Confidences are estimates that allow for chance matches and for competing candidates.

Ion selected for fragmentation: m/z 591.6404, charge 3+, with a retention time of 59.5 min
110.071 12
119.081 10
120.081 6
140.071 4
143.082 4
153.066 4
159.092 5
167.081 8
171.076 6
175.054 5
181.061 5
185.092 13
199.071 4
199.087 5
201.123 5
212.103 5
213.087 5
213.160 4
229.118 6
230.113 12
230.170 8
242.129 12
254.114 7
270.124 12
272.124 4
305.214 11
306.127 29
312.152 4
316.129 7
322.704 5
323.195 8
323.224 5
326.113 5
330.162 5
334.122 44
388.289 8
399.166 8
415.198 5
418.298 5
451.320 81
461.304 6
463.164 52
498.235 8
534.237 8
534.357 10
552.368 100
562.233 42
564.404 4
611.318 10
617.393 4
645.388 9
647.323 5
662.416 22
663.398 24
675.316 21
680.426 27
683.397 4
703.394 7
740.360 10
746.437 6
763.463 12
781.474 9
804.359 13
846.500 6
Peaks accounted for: y1 = 451.320; y2 = 552.368; y3 = 680.426; y4 = 781.474; b2 = 334.122; b3 = 463.164; b4 = 562.233; b5 = 675.316; b6 = 804.359; y2-H2O = 534.357; y3-H2O = 662.416; y3-NH3 = 663.398; y4-H2O = 763.463; b2-CH4SO = 270.124; b3-CH4SO = 399.166; b4-CH4SO = 498.235; b5-CH4SO = 611.318; b6-CH4SO = 740.360; a2 = 306.127; a4 = 534.237; a5 = 647.323; internal-EV-CO = 201.123; internal-TQ-H2O = 212.103; internal-VL = 213.160; internal-EV = 229.118; internal-TQ = 230.113; internal-WE = 316.129; internal-WEV = 415.198; imm. W = 159.092; tag ion = 305.214
Peptide matches:
1. M(+15.99)WEVLESTTQTK(+304.21), 80%
2. MW(+15.99)EVLESTTQTK(+304.21), 15%
Taxon: Rattus norvegicus

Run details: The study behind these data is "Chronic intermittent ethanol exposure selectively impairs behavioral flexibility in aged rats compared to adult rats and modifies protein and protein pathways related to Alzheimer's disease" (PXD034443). In terms of species, the sample is from Rattus norvegicus. Sample conditions: material: hippocampus; time: young adult (8 weeks old at start); tmt mix: ethanol gavage and water gavage rats; fraction: 16. Digestion of the proteins employed trypsin. The instrument in this experiment was Q Exactive HF.